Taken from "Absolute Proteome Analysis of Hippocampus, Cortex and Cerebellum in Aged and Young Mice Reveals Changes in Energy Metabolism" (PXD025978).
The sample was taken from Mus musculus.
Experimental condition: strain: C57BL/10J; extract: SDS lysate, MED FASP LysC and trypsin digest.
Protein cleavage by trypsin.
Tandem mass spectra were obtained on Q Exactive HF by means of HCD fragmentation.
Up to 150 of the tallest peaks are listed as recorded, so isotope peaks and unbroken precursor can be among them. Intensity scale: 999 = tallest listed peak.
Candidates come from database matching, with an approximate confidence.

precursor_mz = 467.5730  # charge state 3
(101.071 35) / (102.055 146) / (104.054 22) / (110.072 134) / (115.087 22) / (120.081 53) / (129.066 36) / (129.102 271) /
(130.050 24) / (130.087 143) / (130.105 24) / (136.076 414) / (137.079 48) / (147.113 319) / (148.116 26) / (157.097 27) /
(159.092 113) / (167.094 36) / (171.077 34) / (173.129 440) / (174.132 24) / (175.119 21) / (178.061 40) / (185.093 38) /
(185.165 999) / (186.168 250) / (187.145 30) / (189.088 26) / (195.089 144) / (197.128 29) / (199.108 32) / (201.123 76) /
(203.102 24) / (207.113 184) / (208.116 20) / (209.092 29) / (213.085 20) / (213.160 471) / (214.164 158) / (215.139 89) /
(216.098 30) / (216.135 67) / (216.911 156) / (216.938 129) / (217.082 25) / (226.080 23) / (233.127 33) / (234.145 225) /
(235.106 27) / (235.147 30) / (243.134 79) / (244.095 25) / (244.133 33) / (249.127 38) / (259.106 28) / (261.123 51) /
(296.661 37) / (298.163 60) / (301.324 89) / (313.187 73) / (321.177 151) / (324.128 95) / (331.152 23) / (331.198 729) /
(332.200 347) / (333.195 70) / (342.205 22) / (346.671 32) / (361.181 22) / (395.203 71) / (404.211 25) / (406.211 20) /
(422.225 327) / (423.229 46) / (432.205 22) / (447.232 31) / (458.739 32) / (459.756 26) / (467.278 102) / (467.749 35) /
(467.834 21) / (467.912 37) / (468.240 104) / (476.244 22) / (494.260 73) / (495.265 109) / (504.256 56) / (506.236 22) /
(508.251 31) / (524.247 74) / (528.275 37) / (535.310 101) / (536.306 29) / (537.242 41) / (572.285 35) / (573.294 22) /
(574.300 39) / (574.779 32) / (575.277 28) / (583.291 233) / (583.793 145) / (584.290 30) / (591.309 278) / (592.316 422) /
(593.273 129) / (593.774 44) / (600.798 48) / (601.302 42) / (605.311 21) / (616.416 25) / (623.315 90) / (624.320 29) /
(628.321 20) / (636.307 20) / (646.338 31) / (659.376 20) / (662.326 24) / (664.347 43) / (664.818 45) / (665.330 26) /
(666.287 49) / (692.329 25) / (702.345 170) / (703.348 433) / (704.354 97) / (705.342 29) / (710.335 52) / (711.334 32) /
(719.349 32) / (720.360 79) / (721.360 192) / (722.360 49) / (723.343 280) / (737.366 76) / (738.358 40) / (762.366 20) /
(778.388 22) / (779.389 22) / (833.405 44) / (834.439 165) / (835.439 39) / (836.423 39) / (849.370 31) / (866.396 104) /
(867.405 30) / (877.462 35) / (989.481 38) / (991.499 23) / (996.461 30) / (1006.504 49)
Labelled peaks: 102.055 [E immonium]; 110.072 [H immonium]; 129.102 [y1-18]; 130.087 [y1-17]; 130.105 [y1-18 13C]; 147.113 [y1]; 148.116 [y1 13C]; 173.129 [a2]; 174.132 [a2 13C]; 201.123 [b2]; 203.102 [y4-17^2]; 216.135 [y2-18]; 234.145 [y2]; 235.147 [y2 13C]; 321.177 [y3]; 324.128 [int. GHE]; 395.203 [b4]; 404.211 [y4-18]; 422.225 [y4]; 423.229 [y4 13C]; 506.236 [b5-18]; 524.247 [b5]; 535.310 [y5]; 572.285 [y10^2]; 600.798 [y11^2]; 601.302 [y11^2 13C]; 605.311 [b6-18]; 623.315 [b6]; 624.320 [b6 13C]; 646.338 [y6-18]; 664.347 [y6]; 719.349 [b7-18]; 737.366 [b7]; 778.388 [y7]; 779.389 [y7 13C]; 849.370 [b8-17]; 866.396 [b8]; 867.405 [b8 13C]; 877.462 [y8]; 989.481 [y9-17]; 1006.504 [y9]
Proposed peptide: SLGHEVNELTSSK, probability 0.99
PTMs: none
Theoretical neutral mass: 1399.6943 Da
Error: +2.0 ppm
Intensity explained: 27%
From protein: Girdin (Ccdc88a, Q5SNZ0)
Order taken from the database: S1-L2